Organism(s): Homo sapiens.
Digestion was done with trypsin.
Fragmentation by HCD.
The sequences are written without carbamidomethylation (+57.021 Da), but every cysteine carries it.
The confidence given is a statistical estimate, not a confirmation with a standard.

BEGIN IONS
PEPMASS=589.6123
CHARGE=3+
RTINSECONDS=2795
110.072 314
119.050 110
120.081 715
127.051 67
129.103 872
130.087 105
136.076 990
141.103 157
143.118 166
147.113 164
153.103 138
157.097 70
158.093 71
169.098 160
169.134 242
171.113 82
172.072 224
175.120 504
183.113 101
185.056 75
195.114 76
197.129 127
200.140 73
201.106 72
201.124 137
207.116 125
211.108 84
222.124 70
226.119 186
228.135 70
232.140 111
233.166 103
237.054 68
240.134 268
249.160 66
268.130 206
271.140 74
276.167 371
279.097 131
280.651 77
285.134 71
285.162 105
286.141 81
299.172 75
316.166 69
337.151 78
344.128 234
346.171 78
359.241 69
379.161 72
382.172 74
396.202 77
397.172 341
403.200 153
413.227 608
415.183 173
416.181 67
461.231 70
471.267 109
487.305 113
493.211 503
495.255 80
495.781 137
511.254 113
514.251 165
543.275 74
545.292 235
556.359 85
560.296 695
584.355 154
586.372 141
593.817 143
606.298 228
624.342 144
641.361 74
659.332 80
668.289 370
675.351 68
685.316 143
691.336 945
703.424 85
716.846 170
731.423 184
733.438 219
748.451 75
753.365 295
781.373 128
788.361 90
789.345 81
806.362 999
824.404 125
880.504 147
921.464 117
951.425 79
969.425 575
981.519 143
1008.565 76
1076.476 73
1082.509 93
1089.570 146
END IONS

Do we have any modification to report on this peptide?
Yes, it has acetylation on the N-terminus.

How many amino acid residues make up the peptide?
Number of residues: 14.

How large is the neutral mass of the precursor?
1765.815 Da, which is the difference m/z − 1.00728 multiplied by 3.

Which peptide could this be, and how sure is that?
[Acetyl]-DKEVGNLYDMFHTR (0.99)

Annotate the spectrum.
  110.072 immonium H
  120.081 immonium F
  129.103 VG-28 internal
  136.076 immonium Y
  157.097 VG internal
  158.093 y1-17
  172.072 GN internal
  175.120 y1
  200.140 NL-28 internal
  207.116 y3(2+)
  228.135 NL internal
  268.130 b2-18
  271.140 VGN internal
  276.167 y2
  279.097 YD internal
  280.651 y4(2+)
  285.134 FH internal
  286.141 b2
  346.171 y5(2+)
  396.202 y3-17
  397.172 b3-18
  413.227 y3
  415.183 b3
  514.251 b4
  560.296 y4
  668.289 b6-17
  685.316 b6
  691.336 y5
  781.373 b7-17
  806.362 y6
  951.425 y7-18
  969.425 y7
  1082.509 y8